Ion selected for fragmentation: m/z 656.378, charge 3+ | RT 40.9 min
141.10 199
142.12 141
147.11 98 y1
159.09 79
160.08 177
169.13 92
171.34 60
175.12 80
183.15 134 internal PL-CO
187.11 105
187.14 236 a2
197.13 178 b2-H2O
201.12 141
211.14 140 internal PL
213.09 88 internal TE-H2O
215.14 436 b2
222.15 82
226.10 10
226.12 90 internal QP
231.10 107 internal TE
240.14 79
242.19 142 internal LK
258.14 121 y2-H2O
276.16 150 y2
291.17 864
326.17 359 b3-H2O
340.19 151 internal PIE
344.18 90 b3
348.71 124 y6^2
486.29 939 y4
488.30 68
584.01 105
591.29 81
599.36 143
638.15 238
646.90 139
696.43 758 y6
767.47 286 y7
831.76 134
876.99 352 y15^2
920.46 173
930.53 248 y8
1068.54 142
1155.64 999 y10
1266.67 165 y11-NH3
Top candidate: LTEVLKQPQYAPLPIEK (0.99)
PTMs: none
Bonds covered: 9 of 16
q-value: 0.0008
Source protein: ATP synthase subunit alpha, mitochondrial (ATPA, P92549)
Location: 427-443
Species: Arabidopsis thaliana
Measured neutral mass: 1966.112 Da

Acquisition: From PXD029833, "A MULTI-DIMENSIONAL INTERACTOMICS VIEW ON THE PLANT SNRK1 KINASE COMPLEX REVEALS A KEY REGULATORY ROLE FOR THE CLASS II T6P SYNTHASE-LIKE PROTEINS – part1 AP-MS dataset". Taxonomy: Arabidopsis thaliana. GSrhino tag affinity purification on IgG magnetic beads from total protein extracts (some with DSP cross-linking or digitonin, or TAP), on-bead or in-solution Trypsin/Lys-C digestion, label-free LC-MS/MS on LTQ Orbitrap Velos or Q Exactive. Digestion: trypsin.